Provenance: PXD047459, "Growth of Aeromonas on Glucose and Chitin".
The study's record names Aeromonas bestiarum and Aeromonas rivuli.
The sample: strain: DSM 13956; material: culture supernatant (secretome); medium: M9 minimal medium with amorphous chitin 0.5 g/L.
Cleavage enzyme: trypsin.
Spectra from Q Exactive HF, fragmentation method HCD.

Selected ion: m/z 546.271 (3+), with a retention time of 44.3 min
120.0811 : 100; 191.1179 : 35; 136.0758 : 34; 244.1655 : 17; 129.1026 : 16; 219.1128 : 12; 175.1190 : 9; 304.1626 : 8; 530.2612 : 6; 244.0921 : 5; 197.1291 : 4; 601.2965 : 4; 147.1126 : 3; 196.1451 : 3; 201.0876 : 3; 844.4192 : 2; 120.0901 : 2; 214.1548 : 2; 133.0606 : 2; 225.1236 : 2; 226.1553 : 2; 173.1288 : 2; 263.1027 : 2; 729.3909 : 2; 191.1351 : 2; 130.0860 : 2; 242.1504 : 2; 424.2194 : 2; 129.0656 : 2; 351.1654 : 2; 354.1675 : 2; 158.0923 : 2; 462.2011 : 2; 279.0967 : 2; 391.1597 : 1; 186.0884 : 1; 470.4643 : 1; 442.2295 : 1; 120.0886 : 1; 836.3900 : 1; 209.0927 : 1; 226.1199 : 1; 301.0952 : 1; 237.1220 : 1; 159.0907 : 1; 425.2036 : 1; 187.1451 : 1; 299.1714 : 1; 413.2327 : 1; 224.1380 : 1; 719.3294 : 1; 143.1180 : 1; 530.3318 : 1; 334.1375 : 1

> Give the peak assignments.
y1 175.1190
y2 304.1626
y4 530.2612
y5 601.2965
y6 729.3909
y7 844.4192
b2 219.1128
y1-NH3 158.0923
a2 191.1179
internal QI-CO 214.1548
internal QI 242.1504
internal DQ 244.0921
internal FD 263.1027
internal FDQ 391.1597
internal AFDQ 462.2011
imm F 120.0811

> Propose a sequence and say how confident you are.
AFAFDQIDKAPEER
Assignment confidence: confident

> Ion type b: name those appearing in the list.
b2.

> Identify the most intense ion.
m/z 120.0811: imm F, the immonium ion of phenylalanine.

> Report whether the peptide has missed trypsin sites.
Missed cleavage count: 1; located after K9.